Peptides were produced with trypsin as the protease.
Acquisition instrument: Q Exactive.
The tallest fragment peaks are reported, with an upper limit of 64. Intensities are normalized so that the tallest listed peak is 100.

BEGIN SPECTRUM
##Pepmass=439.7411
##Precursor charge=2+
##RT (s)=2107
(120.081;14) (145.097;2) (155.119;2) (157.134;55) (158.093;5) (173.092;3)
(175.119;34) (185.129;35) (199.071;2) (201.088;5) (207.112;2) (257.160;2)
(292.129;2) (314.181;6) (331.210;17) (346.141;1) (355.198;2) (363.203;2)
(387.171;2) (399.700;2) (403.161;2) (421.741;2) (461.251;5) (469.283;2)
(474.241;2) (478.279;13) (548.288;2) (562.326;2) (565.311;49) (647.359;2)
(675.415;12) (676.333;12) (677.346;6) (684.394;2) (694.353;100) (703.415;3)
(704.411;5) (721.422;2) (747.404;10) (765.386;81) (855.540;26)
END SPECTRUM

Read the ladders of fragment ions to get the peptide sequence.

The neutral mass of the precursor (m/z 439.7411, 2+) is 877.468 Da.

y ladder (C-terminus first), start = water + proton (19.018):
y1 175.119: +156.101 = R
y? 331.210: +156.091 = a gap that fits R, or G + V (order open)
y? 478.279: +147.069 = F
y? 565.311: +87.032 = S
y? 694.353: +129.042 = E
y? 765.386: +71.033 = A
Between the last y ion and the whole peptide (MH+): 113.09 = L/I

What the steps support is LAESF<156.091>R; they leave the rest open. Each L may be isoleucine.

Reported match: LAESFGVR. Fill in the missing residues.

156.091 Da is GV, whose residues add up to 156.090.
Total: 877.466 Da calculated, 877.468 Da from the precursor.

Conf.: 99%
Annotated peaks:
y6 694.35
y7 765.39
a2 157.13
y5 565.31
b2 185.13
y1 175.12
y3 331.21
Imm-F 120.08
y4 478.28
y3-NH3 314.18
y4-NH3 461.25
AE internal 201.09
y1-NH3 158.09
AE-CO internal 173.09
SFG internal 292.13
y2-NH3 257.16
y5-NH3 548.29